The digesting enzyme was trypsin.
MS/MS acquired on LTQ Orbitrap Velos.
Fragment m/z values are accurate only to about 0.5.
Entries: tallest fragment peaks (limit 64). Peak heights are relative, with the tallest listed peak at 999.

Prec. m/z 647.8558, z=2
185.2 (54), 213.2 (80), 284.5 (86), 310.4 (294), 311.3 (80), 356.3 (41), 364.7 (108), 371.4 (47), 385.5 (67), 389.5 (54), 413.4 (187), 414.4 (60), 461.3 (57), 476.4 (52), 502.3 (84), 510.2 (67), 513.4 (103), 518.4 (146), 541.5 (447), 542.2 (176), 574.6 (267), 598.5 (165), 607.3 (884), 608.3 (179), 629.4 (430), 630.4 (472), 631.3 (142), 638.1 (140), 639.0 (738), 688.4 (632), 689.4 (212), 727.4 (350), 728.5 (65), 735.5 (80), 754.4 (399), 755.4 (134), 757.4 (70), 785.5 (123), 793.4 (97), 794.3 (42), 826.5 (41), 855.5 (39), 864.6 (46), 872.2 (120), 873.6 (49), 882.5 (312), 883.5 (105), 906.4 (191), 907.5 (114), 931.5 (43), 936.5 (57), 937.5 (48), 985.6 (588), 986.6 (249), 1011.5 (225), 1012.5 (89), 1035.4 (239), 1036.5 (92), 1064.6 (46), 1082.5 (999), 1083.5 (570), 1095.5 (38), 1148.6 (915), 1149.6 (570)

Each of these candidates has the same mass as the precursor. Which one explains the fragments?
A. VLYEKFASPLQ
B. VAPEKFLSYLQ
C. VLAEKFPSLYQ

Candidate C: VLAEKFPSLYQ. The number of matched b and y ions is 8 for A, 8 for B and 18 for C.

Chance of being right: 0.99
Matched peaks: 185.2 = a2 | 213.2 = b2 | 413.4 = b4 | 414.4 = b4 isotope | 510.2 = y4 | 542.2 = y9++ | 598.5 = y10++ | 607.3 = y5 | 608.3 = y5 isotope | 639.0 = p-H2O++ | 688.4 = b6 | 689.4 = b6 isotope | 754.4 = y6 | 755.4 = y6 isotope | 757.4 = a7 | 785.5 = b7 | 855.5 = b8-NH3 | 864.6 = y7-H2O | 882.5 = y7 | 883.5 = y7 isotope | 985.6 = b9 | 986.6 = b9 isotope | 1011.5 = y8 | 1012.5 = y8 isotope | 1064.6 = y9-H2O | 1082.5 = y9 | 1083.5 = y9 isotope | 1148.6 = b10 | 1149.6 = b10 isotope